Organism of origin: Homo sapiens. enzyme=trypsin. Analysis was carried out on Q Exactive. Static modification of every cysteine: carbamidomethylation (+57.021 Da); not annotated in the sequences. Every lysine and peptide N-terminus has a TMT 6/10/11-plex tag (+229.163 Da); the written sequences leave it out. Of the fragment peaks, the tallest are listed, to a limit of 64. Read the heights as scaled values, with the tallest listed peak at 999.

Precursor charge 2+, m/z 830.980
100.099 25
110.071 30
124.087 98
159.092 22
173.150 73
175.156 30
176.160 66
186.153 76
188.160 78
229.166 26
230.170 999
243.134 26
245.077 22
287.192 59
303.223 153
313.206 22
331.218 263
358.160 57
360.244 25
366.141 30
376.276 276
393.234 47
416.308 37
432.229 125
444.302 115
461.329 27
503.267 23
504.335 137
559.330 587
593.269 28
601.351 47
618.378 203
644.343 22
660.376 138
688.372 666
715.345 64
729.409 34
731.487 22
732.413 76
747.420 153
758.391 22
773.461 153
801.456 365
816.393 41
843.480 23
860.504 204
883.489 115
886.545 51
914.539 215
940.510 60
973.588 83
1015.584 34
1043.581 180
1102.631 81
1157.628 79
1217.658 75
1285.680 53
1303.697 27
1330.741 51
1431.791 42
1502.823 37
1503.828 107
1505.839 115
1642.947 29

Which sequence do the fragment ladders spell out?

For the precursor at m/z 830.980 in charge state 2+, the neutral mass is 1659.945 Da.

The y series goes from the C-terminus, and its starting value is water plus a proton (19.018):
y1 376.276: +357.258 = K(+229.16)
y2 504.335: +128.059 = Q
y3 618.378: +114.043 = N
y4 747.420: +129.042 = E
y5 860.504: +113.084 = L/I
y6 973.588: +113.084 = L/I
y7 1102.631: +129.043 = E
y8 1217.658: +115.027 = D
y9 1330.741: +113.083 = L/I
Gap from the last y ion to MH+: 330.21 = T with the terminal +229.16

In the b series, reading runs from the N-terminus and begins at a proton (1.007):
b1 331.218: +330.211 = T with the terminal +229.16
b2 444.302: +113.084 = L/I
b3 559.330: +115.028 = D
b4 688.372: +129.042 = E
b5 801.456: +113.084 = L/I
b6 914.539: +113.083 = L/I
b7 1043.581: +129.042 = E
b8 1157.628: +114.047 = N
b9 1285.680: +128.052 = Q
Delta mass, final b ion to full peptide (MH+ minus water): 357.26 = K(+229.16)

For the matched peptide, TLDEILENQK, the calculated mass is 1659.945 Da. The masses do not tell L from I, so that choice is not read from the ladders.

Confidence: 0.99
Assigned peaks: 230.170 cleaved tag; 243.134 EI internal; 245.077 DE internal; 303.223 a1; 331.218 b1; 358.160 LDE internal; 376.276 y1; 416.308 a2; 444.302 b2; 504.335 y2; 559.330 b3; 601.351 y3-NH3; 618.378 y3; 660.376 a4; 688.372 b4; 729.409 y4-H2O; 747.420 y4; 773.461 a5; 801.456 b5; 843.480 y5-NH3; 860.504 y5; 886.545 a6; 914.539 b6; 973.588 y6; 1015.584 a7; 1043.581 b7; 1102.631 y7; 1157.628 b8; 1217.658 y8; 1285.680 b9; 1330.741 y9